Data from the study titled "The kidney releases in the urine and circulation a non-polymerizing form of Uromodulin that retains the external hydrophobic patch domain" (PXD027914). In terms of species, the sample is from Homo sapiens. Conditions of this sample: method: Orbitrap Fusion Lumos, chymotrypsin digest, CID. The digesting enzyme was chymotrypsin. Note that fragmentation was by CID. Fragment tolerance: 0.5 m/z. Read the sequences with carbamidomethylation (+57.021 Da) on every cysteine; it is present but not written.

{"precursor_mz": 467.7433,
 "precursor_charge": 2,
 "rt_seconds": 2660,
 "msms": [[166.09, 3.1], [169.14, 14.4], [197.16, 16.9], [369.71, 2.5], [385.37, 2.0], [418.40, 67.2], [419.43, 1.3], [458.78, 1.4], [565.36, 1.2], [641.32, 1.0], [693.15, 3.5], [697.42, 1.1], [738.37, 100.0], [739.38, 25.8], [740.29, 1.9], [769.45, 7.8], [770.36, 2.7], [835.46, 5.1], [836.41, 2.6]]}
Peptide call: VPPRDGFF
Confidence: 0.99
Monoisotopic mass: 933.4709 Da
Precursor mass error: +1.3 ppm
Observed mass: 933.472 Da
Order taken from the database: R4-D5, G6-F7
Peak labels: 166.09: y1; 169.14: a2; 197.16: b2; 369.71: y6²⁺; 385.37: b7²⁺; 418.40: y7²⁺; 565.36: b5; 641.32: y5; 738.37: y6; 739.38: y6 M+1; 769.45: b7; 770.36: b7 M+1; 835.46: y7; 836.41: y7 M+1